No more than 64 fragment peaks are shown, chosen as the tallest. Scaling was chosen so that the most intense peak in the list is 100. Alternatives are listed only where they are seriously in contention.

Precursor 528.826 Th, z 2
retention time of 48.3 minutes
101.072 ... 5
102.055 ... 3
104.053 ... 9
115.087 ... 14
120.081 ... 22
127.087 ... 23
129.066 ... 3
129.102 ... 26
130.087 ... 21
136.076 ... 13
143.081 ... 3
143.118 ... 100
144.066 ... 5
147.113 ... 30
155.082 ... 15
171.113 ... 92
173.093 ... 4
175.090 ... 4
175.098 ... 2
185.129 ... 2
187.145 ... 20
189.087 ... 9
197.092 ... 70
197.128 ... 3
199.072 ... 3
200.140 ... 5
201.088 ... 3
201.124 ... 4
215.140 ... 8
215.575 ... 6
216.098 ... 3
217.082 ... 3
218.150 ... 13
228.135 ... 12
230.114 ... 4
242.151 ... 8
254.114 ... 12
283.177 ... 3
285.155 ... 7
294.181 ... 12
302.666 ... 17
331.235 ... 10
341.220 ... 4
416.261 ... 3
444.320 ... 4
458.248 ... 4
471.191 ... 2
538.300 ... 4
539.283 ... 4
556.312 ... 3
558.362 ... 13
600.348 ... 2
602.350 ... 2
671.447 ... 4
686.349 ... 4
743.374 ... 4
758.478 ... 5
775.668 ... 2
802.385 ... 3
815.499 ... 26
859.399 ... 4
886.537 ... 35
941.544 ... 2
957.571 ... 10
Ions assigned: a2 (143.118) | b2 (171.113) | y9 (886.537) | y1 (147.113) | y8 (815.499) | y1-H2O (129.102) | y1-NH3 (130.087) | int AA-CO (115.087) | y2 (218.150) | y5 (558.362) | int IN (228.135) | y10 (957.571) | y3 (331.235) | b3 (242.151) | y2-H2O (200.140) | y7 (758.478) | int AG-CO (101.072) | y6 (671.447) | y4 (444.320) | y2-NH3 (201.124) | int INI (341.220) | int AG (129.066) | int AA (143.081) | int AGS (216.098) | int LA (185.129)
Best match: VAAGSINILAK
Conf.: firm, 99%
PTMs: none; Calculated monoisotopic mass: 1055.6339 Da; Share of listed intensity explained: 58%; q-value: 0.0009; Precursor neutral mass: 1055.637 Da

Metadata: Sample details: organism: mouse gut metagenome; material: faeces. Proteolysis was carried out with trypsin. Fragmentation: HCD; instrument: Q Exactive HF.